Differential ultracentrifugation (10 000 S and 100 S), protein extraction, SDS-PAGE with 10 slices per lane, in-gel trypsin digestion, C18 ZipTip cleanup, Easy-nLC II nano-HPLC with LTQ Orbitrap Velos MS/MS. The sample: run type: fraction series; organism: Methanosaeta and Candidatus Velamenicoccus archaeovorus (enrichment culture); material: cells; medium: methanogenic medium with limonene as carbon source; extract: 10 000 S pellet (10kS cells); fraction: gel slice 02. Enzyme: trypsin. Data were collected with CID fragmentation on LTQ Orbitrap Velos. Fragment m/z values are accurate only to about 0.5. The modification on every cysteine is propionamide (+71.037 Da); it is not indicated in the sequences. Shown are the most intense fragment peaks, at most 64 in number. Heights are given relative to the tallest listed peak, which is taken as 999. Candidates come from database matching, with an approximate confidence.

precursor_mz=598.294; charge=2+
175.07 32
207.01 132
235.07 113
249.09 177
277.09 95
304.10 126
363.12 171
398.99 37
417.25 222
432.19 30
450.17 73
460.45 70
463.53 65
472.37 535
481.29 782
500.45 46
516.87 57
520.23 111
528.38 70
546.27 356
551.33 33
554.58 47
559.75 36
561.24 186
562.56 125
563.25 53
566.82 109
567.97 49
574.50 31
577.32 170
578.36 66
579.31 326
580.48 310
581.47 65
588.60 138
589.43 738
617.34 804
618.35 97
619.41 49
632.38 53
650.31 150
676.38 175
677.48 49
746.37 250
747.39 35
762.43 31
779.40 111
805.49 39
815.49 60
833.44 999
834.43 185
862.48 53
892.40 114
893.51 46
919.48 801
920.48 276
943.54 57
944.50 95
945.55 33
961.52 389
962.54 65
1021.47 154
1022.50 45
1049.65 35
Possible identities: {"YIGGEVGCAQK": 0.99}
Elemental formula: C51H82N14O17S; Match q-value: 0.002; Observed mass: 1194.573 Da; Residues the ladder does not order: E5-V6, G7-Q10
Explained peaks:
249.09 → a2
277.09 → b2
363.12 → a4
460.45 → y9^2+
516.87 → y10^2+
520.23 → y4 or b5
577.32 → y5
578.36 → y5 isotope
589.43 → p-H2O^2+
676.38 → y6 or b7
805.49 → y7
862.48 → y8
919.48 → y9
920.48 → y9 isotope
1021.47 → a10
1049.65 → b10